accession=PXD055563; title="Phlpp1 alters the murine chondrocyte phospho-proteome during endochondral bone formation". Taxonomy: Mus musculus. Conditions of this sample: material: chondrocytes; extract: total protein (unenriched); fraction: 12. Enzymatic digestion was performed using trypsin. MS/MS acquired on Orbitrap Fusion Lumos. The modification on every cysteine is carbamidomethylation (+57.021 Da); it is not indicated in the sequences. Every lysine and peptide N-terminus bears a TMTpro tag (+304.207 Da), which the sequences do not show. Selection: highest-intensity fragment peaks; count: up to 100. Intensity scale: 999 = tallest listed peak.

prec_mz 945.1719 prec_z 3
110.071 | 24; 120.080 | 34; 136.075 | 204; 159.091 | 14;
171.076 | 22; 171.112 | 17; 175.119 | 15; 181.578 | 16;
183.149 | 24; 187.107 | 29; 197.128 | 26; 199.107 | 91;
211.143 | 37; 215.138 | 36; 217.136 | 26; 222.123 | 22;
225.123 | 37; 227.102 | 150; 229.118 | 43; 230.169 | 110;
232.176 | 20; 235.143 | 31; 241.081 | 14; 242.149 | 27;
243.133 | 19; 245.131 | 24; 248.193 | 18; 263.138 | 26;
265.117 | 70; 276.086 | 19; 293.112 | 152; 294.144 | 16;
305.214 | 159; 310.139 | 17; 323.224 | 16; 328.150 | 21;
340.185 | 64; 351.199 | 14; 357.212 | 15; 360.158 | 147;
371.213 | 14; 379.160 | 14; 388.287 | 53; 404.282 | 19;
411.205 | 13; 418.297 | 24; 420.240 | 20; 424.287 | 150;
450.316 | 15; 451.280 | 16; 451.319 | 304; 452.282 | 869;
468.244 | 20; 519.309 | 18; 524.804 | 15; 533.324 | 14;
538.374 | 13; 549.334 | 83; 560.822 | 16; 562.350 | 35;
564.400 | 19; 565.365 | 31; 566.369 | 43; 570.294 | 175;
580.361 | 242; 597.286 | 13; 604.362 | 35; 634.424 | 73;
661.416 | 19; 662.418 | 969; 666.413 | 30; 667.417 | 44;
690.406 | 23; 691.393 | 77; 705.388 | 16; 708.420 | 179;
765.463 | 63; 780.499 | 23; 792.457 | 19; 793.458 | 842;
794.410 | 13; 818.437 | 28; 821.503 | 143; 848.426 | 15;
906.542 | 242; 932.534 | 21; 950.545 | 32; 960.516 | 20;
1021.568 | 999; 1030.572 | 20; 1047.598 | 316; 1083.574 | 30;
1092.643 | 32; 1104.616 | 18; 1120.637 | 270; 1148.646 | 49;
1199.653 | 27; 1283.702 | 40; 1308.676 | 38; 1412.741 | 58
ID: FPLMLDVYELCTPELQEK, probability 99%
PTMs: only the fixed ones | Elemental formula: C117[13C]14H207N23[15N]4O37S2 | Theoretical neutral mass: 2832.4939 Da | Precursor mass error: -0.0 ppm | Cleavages seen: 17 of 17 | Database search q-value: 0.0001 | Taxon: Mus musculus | Residues whose order the peaks leave open: none
Assigned peaks: 1021.57: b(6); 662.42: b(3); 452.28: b(1); 793.46: b(4); 1047.60: y(6); 451.32: y(1); 1120.64: b(7); 580.36: y(2); 906.54: b(5); 136.08: immonium Y; 708.42: y(3); 570.29: int PLMLD; 305.21: whole tag; 293.11: int YE; 424.29: a(1); 227.10: int PE; 360.16: int MLD; 821.50: y(4); 199.11: int TP; 549.33: b(2); 691.39: y(3)-NH3; 634.42: a(3); 265.12: int YE-CO; 340.19: int PEL; 765.46: a(4); 1412.74: b(9); 1148.65: y(7); 229.12: int LD; 1283.70: b(8); 1308.68: y(8); 225.12: int EL-H2O; 211.14: int PL; 215.14: int EL-CO; 562.35: y(2)-H2O; 120.08: immonium F; 1092.64: a(7); 950.55: y(5); 235.14: int VY-CO; 242.15: int LQ; 217.14: int LM-CO; 263.14: int VY; 183.15: int PL-CO; 245.13: int LM; 690.41: y(3)-H2O; 328.15: int TPE; 932.53: y(5)-H2O; 468.24: int PELQ; 1030.57: y(6)-NH3; 243.13: int EL; 310.14: int TPE-H2O; 171.11: int TP-CO; 848.43: y(11)-H2O^2+; 597.29: int PELQE